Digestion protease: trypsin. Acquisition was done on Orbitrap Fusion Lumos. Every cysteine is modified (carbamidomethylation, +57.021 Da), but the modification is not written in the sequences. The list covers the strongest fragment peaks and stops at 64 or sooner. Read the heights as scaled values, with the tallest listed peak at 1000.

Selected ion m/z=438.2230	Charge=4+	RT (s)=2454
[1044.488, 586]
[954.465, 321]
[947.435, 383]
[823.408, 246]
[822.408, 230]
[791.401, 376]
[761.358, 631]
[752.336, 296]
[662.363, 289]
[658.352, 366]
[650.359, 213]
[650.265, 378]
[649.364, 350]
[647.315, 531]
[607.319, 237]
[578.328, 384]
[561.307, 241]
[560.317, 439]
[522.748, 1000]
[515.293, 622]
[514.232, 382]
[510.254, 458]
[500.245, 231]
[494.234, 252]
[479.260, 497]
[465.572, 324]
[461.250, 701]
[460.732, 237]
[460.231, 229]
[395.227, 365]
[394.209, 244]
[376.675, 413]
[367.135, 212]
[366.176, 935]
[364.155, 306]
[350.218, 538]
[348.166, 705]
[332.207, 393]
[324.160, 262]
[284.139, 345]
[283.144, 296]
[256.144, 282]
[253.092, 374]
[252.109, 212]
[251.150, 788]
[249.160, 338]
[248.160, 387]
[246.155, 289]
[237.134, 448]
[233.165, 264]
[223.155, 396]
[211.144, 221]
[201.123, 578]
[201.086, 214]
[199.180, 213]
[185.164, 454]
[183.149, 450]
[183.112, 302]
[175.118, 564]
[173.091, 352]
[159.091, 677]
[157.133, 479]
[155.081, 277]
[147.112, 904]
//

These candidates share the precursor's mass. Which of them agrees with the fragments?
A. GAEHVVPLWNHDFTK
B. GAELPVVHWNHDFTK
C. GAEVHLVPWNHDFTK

C

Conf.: 99%
Peak labels: 147.112 is y1; 159.091 is imm W; 248.160 is y2; 324.160 is y5^2; 348.166 is int. EVH-H2O; 350.218 is int. VHL; 366.176 is int. EVH; 367.135 is int. NHD; 395.227 is y3; 479.260 is int. EVHL; 494.234 is b5; 510.254 is y4; 514.232 is y8-NH3^2; 522.748 is y8^2; 607.319 is b6; 647.315 is y5; 650.265 is int. PWNHD; 761.358 is y6; 947.435 is y7; 1044.488 is y8